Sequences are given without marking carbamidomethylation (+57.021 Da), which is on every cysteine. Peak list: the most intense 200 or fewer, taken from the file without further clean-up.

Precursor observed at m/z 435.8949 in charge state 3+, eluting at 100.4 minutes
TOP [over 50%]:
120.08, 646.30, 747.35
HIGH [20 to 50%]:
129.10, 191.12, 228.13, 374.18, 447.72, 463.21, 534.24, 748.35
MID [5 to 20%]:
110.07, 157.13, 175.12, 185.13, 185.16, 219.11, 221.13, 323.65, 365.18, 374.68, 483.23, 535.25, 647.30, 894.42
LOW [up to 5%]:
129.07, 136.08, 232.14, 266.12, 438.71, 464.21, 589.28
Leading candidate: AGVIAFTGGYHGR [0.99]
Mods: none
Formula: C59H88N18O16
Mass error: +0.2 ppm
Share of listed intensity explained: 83%
Cleavages seen: 9 of 12
Protein: 5-aminovalerate aminotransferase DavT (davT, Q88RB9)
Residues: 130-142
Species: Pseudomonas putida
Ion assignments:
- y1, 175.12
- y2, 232.14
- y5, 589.28
- y6, 646.30
- y6 2+, 323.65
- y7, 747.35
- y7 2+, 374.18
- y8, 894.42
- y8 2+, 447.72
- y9 2+, 483.23
- b2, 129.07
- b3, 228.13
- y7-H2O 2+, 365.18
- y8-H2O 2+, 438.71
- int. IA-CO, 157.13
- int. IA, 185.13
- int. AF-CO, 191.12
- int. AF, 219.11
- immonium H, 110.07
- immonium F, 120.08
- immonium Y, 136.08
- y7 2+ iso1, 374.68
- y6 iso1, 647.30
- y7 iso1, 748.35

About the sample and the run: The sample under study is from Pseudomonas putida KT2440. Enzyme used for proteolysis: trypsin. Spectra were acquired on LTQ Orbitrap XL.